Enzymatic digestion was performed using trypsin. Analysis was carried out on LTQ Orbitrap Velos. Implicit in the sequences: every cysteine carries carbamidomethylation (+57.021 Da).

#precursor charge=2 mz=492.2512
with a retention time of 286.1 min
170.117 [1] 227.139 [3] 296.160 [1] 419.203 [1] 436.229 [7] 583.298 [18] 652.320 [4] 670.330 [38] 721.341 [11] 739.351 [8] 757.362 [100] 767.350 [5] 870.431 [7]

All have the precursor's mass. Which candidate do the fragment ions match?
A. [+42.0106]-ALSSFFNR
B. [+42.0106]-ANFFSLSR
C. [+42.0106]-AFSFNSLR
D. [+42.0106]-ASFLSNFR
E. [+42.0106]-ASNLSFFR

A

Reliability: very strong
Ion assignments:
y3+ 436.229
y4+ 583.298
y5+ 670.330
y6+ 757.362
b2+ 227.139
y3-NH3+ 419.203
y5-H2O+ 652.320
y6-H2O+ 739.351
b3-H2O+ 296.160